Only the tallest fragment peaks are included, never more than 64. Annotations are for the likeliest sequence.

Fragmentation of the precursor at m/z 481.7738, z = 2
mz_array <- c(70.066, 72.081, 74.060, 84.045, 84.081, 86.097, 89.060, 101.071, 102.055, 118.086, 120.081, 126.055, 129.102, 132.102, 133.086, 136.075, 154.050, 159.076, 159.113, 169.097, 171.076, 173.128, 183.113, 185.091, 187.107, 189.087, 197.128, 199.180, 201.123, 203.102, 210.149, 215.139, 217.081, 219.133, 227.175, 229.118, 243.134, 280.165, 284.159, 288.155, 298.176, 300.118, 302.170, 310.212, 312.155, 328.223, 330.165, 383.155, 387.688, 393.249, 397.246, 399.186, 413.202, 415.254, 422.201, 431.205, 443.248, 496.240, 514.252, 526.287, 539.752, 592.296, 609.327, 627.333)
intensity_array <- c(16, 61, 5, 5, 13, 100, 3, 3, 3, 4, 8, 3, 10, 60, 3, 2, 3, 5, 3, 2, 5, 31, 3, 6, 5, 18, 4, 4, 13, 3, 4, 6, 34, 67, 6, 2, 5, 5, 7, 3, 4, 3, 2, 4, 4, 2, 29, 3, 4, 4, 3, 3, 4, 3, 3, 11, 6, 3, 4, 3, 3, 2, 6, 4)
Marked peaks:
m/z 132.102: y1
m/z 219.133: y2
m/z 217.081: b2
m/z 330.165: b3
m/z 443.248: b4
m/z 201.123: y2-H2O
m/z 312.155: b3-H2O
m/z 526.287: b5-H2O
m/z 627.333: b6-H2O
m/z 189.087: a2
m/z 302.170: a3
m/z 415.254: a4
m/z 159.113: int(VS-CO)
m/z 169.097: int(VS-H2O)
m/z 185.091: int(TT-H2O)
m/z 187.107: int(VS)
m/z 197.128: int(LT-H2O)
m/z 199.180: int(LL-CO)
m/z 203.102: int(TT)
m/z 215.139: int(LT)
m/z 227.175: int(LL)
m/z 243.134: int(EL)
m/z 288.155: int(TVS)
m/z 310.212: int(LLT-H2O)
m/z 328.223: int(LLT)
m/z 72.081: imm V
m/z 74.060: imm T
m/z 84.045: imm E-H2O
m/z 86.097: imm L/I
m/z 102.055: imm E
Peptide: SELLTTVSL - strong
Modifications: none
Formula: C42H75N9O16
Error: -0.1 ppm
Backbone bonds with an ion: 5 of 8
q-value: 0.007
Source protein: General transcription factor 3C polypeptide 1 (GTF3C1, Q12789)
Protein positions: 450-458
Precursor neutral mass: 961.533 Da
Order taken from the database: S1-E2, T5-V7

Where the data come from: The sample is from Homo sapiens. Sample details: material: kidney tumour tissue; clinical group: renal cell carcinoma; extract: HLA class I immunopeptides (W6/32 immunoprecipitation); fraction: 6. These are peptides measured without any protease digest. Instrument of acquisition: Q Exactive HF.